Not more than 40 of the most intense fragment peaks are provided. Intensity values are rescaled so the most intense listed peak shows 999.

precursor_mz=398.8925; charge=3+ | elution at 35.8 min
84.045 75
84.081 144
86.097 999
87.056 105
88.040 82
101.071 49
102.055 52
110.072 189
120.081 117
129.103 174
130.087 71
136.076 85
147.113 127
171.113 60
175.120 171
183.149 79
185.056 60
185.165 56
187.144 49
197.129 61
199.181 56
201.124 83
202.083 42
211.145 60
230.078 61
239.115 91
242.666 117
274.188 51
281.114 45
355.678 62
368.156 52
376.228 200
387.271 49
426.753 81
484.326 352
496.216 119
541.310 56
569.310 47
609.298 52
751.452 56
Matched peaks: y1+ +K (147.113), y5+ (541.310), y7+ +PL (751.452), y7++ (376.228), y8++ +T (426.753), b2+ +ND (230.078), y1-H2O+ (129.103), y1-NH3+ (130.087), a1+ (87.056), a2+ (202.083), internal-VA (171.113), internal-PL-CO (183.149), internal-PL (211.145), imm(K-NH3) (84.081), imm(L/I) (86.097), imm(D) (88.040), imm(H) (110.072)
Ranking: {"NDITPLHVASK": 0.70, "THEQLTPLVR isolated at M+1": 0.30}

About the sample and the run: Species sampled: Mus musculus. The sample: material: brain tryptic digest; dose: 100 ng peptide injected. The enzyme used for digestion was trypsin. Mass spectrometer: Q Exactive. Fragmentation method: HCD.